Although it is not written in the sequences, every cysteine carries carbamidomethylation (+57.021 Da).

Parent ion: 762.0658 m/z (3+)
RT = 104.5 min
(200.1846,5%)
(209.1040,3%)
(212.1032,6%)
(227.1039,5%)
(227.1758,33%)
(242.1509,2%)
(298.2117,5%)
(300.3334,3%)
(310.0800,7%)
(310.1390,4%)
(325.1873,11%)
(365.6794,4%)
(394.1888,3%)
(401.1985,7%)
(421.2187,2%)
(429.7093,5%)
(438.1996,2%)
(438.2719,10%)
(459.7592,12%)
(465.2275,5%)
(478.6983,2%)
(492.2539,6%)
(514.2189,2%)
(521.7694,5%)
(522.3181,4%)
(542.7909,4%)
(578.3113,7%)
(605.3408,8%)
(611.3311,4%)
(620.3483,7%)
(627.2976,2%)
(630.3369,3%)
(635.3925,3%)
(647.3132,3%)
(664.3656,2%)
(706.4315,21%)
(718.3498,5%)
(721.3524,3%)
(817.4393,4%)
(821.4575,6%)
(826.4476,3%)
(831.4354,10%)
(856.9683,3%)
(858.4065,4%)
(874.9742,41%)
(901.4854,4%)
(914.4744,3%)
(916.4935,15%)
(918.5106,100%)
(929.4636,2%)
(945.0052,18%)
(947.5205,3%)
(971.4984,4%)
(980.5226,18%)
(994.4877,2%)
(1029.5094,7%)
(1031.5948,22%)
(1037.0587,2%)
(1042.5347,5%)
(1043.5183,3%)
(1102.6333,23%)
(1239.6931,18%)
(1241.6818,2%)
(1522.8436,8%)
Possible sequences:
1. LLAGT(ph)PEPSVHALPDALNNLR(+6) (prob. 99%)
Modifications: phosphorylation on T5 and a heavy SILAC label on R21
Elemental formula: C91[13C]6H161N28O33P
Theoretical neutral mass: 2283.1720 Da
Precursor error: +1.6 ppm
Share of listed intensity explained: 79%
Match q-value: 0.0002
From protein: Delta-like protein 3 (DLL3, Q9NYJ7)
Neutral mass: 2283.176 Da
Order taken from the database: G4-T5, P8-V10, L17-R21
Ion assignments:
209.1040  HA internal
227.1039  PE internal
227.1758  b2+
242.1509  LAG internal
298.2117  b3+
310.0800  AGT(ph) internal
421.2187  PSVH internal
438.2719  b5-H3PO4+
459.7592  y8++
492.2539  PSVHA internal
542.7909  b11-H3PO4++
578.3113  b12-H3PO4++
605.3408  PSVHAL internal
620.3483  y11++
627.2976  b12++
635.3925  y5+
647.3132  PEPSVH internal
664.3656  b7-H3PO4+
706.4315  y6+
817.4393  y15-H2O++
821.4575  y7+
826.4476  y15++
874.9742  y16++
901.4854  y8-NH3+
916.4935  y17-H3PO4++
918.5106  y8+
945.0052  y18-H3PO4++
947.5205  b10-H3PO4+
980.5226  y19-H3PO4++
1029.5094  y19++
1031.5948  y9+
1037.0587  y20-H3PO4++
1043.5183  b20-H2O++
1102.6333  y10+
1239.6931  y11+
1522.8436  y14+

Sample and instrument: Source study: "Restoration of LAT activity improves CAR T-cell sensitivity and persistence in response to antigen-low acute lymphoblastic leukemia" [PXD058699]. Species sampled: Homo sapiens. Recorded for this sample: strain: Jurkat (CD22BBz CAR clone) co-incubated with NALM6; material: cells; time: 15 min co-incubation; extract: phosphopeptides (TiO2 and Fe-NTA enrichment); fraction: high pH fraction 6. For digestion, trypsin was used. Instrument: Q Exactive HF-X, HCD.